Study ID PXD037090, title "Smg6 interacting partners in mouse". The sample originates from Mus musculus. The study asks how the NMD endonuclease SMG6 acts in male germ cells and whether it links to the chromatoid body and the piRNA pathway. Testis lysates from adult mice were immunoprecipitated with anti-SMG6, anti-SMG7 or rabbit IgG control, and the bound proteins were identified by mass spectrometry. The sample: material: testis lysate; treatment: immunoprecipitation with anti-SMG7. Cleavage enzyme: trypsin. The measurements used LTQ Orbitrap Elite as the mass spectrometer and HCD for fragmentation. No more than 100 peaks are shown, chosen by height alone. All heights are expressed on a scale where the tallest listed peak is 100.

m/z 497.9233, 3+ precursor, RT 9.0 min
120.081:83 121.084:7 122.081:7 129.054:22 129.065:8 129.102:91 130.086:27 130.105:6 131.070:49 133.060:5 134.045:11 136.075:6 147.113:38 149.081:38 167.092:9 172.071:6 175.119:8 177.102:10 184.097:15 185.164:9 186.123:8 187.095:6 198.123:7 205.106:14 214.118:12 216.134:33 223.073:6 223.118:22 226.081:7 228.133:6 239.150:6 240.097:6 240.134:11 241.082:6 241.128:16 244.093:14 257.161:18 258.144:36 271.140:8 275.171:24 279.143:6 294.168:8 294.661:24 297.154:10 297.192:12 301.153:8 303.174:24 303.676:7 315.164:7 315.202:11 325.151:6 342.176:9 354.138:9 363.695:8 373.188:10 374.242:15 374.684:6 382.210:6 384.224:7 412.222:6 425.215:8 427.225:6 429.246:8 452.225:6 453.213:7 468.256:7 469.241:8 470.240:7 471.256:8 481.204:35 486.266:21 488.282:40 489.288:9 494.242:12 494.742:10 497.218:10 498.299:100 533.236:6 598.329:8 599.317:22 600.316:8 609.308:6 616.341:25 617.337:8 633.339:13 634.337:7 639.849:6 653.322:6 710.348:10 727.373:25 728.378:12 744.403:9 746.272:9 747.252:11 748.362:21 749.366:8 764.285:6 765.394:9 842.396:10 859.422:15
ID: SKVNGFDQQNVQK [0.99]
Mods: none; Formula: C63H102N20O22; Error: +0.2 ppm; Backbone bonds with an ion: 11 of 12; Protein match: Rho GTPase-activating protein 29 (Arhgap29, Q8CGF1); Location: 1077-1089; Protein's organism: Mus musculus; Observed mass: 1490.748 Da
Fragment annotation:
* 147.113 = y(1)
* 275.171 = y(2)
* 374.242 = y(3)
* 488.282 = y(4)
* 616.341 = y(5)
* 744.403 = y(6)
* 859.422 = y(7)
* 216.134 = b(2)
* 315.202 = b(3)
* 429.246 = b(4)
* 486.266 = b(5)
* 633.339 = b(6)
* 748.362 = b(7)
* 374.684 = b(7)++
* 129.102 = y(1)-H2O
* 130.086 = y(1)-NH3
* 257.161 = y(2)-H2O
* 258.144 = y(2)-NH3
* 471.256 = y(4)-NH3
* 599.317 = y(5)-NH3
* 727.373 = y(6)-NH3
* 842.396 = y(7)-NH3
* 198.123 = b(2)-H2O
* 297.192 = b(3)-H2O
* 412.222 = b(4)-NH3
* 468.256 = b(5)-H2O
* 469.241 = b(5)-NH3
* 172.071 = int NG
* 186.123 = int VN-CO
* 214.118 = int VN
* 228.133 = int VQ
* 244.093 = int DQ
* 271.140 = int VNG
* 342.176 = int QNV
* 120.081 = Imm-F
* 121.084 = Imm-F isotope
* 130.105 = y(1)-H2O isotope
* 489.288 = y(4) isotope
* 600.316 = y(5)-NH3 isotope
* 634.337 = b(6) isotope
* 728.378 = y(6)-NH3 isotope
* 749.366 = b(7) isotope